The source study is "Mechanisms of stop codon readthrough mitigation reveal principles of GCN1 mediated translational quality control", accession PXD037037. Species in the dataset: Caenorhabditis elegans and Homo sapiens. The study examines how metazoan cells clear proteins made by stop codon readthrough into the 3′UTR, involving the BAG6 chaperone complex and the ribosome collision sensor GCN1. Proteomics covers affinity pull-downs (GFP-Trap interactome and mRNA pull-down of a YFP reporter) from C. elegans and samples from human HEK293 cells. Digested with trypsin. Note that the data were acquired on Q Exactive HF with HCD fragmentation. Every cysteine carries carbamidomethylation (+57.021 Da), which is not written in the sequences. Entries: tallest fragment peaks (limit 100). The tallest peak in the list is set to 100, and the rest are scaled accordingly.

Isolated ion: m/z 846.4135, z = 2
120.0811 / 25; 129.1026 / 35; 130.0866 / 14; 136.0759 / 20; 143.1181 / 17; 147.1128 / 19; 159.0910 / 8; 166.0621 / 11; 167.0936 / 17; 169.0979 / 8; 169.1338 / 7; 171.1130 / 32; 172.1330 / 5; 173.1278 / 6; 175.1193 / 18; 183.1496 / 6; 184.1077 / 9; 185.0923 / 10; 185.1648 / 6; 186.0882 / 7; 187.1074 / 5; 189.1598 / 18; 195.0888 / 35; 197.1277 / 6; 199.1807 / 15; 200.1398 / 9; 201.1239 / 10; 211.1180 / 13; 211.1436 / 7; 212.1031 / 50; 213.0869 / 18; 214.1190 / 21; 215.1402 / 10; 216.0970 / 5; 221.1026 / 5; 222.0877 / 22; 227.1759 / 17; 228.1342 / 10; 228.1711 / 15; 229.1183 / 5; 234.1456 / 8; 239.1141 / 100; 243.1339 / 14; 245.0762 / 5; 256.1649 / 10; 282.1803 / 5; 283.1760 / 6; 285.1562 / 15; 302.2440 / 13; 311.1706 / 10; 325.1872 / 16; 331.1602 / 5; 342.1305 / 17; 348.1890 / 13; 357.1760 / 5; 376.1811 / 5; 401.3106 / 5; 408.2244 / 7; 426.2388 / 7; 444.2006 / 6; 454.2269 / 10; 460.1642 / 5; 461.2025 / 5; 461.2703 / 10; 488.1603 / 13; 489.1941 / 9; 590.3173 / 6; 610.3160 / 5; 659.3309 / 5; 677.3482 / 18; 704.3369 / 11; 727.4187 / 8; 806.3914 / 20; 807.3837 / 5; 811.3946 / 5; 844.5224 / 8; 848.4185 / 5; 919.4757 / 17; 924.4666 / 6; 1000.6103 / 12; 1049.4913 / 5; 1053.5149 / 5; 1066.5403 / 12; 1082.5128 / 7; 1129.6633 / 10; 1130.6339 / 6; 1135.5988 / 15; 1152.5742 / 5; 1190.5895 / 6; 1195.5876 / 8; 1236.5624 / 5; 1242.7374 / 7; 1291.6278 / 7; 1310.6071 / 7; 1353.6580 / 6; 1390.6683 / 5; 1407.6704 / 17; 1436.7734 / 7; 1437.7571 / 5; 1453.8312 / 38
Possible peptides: {"VANPDEFLESELNSK": 0.99}
Monoisotopic mass: 1690.8050 Da | Error: +4.4 ppm | Protein match: GPN-loop GTPase 1 (gop-2, P46577) | Location: 319-333 | Precursor neutral mass: 1690.812 Da
Ions assigned: y1-H2O = 129.10, b2 = 171.11, imm(F) = 120.08, y7 = 806.39, y1 = 147.11, y6 = 677.35, y12 = 1407.67, a2 = 143.12, internal PDE = 342.13, y8 = 919.48, b3 = 285.16, y1-NH3 = 130.09, y3 = 348.19, y9 = 1066.54, y12^2 = 704.34, y4 = 461.27, y2 = 234.15, y10 = 1195.59, y11 = 1310.61, y5 = 590.32, internal ELN = 357.18, y3-NH3 = 331.16, y6-H2O = 659.33